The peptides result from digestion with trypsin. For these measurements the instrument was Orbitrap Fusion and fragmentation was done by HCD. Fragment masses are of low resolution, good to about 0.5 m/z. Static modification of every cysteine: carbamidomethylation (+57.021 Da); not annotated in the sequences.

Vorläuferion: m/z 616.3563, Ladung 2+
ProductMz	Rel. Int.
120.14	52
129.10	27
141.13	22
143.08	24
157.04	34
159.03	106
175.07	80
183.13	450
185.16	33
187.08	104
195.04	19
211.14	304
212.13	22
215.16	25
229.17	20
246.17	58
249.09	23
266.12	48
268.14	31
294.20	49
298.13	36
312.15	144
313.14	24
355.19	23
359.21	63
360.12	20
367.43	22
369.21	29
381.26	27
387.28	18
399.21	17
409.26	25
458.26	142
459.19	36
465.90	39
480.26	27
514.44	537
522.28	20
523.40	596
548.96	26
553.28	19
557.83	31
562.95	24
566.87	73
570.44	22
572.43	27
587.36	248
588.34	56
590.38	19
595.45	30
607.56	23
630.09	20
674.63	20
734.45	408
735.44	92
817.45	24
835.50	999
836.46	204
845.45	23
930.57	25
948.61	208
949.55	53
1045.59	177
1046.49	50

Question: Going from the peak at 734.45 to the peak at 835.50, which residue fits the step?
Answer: The residue matching the gap of 101.05 is threonine (T), residue mass 101.05.

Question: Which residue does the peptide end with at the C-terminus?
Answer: Arginine, R.

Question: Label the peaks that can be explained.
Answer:
- y1 +R, 175.07
- y2 +A, 246.17
- y3 +L, 359.21
- y4 +V, 458.26
- y5 +E, 587.36
- y5^2, 294.20
- y6 +F, 734.45
- y7 +T, 835.50
- y8 +L, 948.61
- y9 +P, 1045.59
- y9^2, 523.40
- y10^2 +S, 566.87
- b2 +VS, 187.08
- y1-H2O, 157.04
- y2-NH3, 229.17
- y7-H2O, 817.45
- y8-H2O, 930.57
- y9-H2O^2, 514.44
- b3-H2O, 266.12
- b5-H2O, 480.26
- a2, 159.03
- a4, 369.21
- a8, 845.45
- immonium F, 120.14
- y3 isotope, 360.12
- y4 isotope, 459.19
- y5 isotope, 588.34
- y6 isotope, 735.44
- y7 isotope, 836.46
- y8 isotope, 949.55
- y9 isotope, 1046.49

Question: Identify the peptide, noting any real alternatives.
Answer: {"VSPLTFEVLAR": "firm, 99%"}

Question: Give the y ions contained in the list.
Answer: y1, y2, y3, y4, y5, y6, y7, y8, y9 and y10.

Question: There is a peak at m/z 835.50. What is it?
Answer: m/z: 835.50 | Ion: y7 | Description: the last 7 residues (TFEVLAR), charge 1+

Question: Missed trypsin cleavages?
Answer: No.